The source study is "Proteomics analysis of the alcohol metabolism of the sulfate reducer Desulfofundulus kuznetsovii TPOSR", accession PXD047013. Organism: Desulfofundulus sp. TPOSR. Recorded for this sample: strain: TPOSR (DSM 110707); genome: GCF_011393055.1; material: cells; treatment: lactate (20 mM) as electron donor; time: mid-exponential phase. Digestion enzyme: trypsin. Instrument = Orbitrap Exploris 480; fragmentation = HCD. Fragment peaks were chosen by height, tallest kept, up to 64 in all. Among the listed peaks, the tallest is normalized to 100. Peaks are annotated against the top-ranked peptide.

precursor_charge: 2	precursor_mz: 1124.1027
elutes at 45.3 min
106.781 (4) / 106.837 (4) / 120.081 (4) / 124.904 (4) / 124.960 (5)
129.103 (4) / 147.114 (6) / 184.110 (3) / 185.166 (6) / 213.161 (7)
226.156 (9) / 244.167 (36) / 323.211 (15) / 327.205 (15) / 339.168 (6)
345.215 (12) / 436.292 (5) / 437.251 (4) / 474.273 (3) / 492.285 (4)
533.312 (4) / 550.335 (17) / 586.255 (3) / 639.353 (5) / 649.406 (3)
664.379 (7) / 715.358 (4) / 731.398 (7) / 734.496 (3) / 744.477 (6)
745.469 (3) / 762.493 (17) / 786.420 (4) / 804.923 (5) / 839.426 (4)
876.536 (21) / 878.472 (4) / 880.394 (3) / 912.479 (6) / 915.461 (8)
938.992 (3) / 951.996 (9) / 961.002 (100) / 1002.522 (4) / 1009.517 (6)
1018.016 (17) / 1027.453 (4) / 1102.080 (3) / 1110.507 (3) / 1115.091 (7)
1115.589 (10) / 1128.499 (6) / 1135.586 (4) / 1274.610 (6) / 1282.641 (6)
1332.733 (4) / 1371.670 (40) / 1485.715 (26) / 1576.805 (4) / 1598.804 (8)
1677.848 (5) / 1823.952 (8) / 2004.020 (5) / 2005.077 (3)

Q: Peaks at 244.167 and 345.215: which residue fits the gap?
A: Here the gap is 101.048, a match for threonine (T) with its residue mass of 101.048.

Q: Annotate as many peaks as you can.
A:
961.002,y16++
1371.670,y11
244.167,y2
1485.715,y12
876.536,b8
1018.016,y17++
762.493,b7
550.335,internal PPKIN
323.211,internal PPK
327.205,b3
345.215,y3
1115.589,precursor-NH3++
951.996,b16++
226.156,y2-H2O
1598.804,y13
915.461,y7
1823.952,y15
213.161,b2
731.398,b13++
1115.091,precursor-H2O++
1009.517,y17-NH3++
147.114,y1
185.166,a2
744.477,b7-H2O
1274.610,y10
912.479,y15++
639.353,y5
436.292,internal PPKI
2004.020,b17
804.923,b14++
786.420,y6
120.081,Imm-F
1332.733,b12
492.285,y4
878.472,b15++
129.103,y1-H2O
437.251,internal NPPK
1002.522,b17++
474.273,y4-H2O
586.255,internal PPFDE
734.496,a7
649.406,b6
745.469,b7-NH3

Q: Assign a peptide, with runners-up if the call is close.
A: LVNPPKINPPFDEFFFTPK - high, 99%

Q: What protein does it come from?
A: sulfate adenylyltransferase (SAMN02745219_03055, A0A1M6L4S9, Desulfofundulus thermosubterraneus), residues 157 to 175.

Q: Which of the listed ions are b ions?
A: b2, b3, b6, b7, b8, b12, b13, b14, b15, b16 and b17.

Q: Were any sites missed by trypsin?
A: Yes: after K6 (1 in all).